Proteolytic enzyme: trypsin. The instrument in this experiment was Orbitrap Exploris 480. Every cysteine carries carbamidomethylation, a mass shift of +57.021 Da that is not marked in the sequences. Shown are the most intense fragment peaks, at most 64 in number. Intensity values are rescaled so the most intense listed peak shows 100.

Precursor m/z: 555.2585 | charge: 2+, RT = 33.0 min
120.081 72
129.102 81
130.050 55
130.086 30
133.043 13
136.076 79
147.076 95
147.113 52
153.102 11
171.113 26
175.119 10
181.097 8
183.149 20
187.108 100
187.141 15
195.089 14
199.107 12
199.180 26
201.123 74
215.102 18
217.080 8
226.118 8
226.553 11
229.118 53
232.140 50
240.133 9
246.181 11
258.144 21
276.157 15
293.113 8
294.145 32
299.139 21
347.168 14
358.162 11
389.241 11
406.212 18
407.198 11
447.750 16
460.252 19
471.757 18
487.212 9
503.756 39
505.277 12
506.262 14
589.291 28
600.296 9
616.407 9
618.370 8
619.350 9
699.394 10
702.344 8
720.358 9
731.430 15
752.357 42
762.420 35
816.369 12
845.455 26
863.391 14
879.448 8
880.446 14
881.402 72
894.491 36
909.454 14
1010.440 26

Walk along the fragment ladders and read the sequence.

The precursor m/z of 555.2585 at charge 2+ translates to a neutral mass of 1108.502 Da.

y series (read from the C-terminus; start 19.018, water plus a proton):
y1 175.119: +156.101 = R
y2 232.140: +57.021 = G
y3 347.168: +115.028 = D
y4 460.252: +113.084 = L/I
y5 589.291: +129.039 = E
y6 752.357: +163.066 = Y
y7 881.402: +129.045 = E
y8 1010.440: +129.038 = E
From the final y ion to the whole peptide (MH+): 99.07 = V

b series | from N-terminus | start H+ (1.007):
b2 229.118: +228.111 = a gap that could be D + L/I, or E + V, or M + P
b3 358.162: +129.044 = E

The matched sequence, VEEYEIDGR, has a theoretical mass of 1108.504 Da. The steps do not tell L from I, so the letters chosen there are not shown by the ladders.

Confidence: very strong
Peak assignments:
- Y immonium, 136.076
- a2, 201.123
- y7, 881.402
- b2, 229.118
- y2, 232.140
- y6, 752.357
- y5, 589.291
- y8, 1010.440
- y4, 460.252
- y7-H2O, 863.391
- y3, 347.168
- b3, 358.162
- y1, 175.119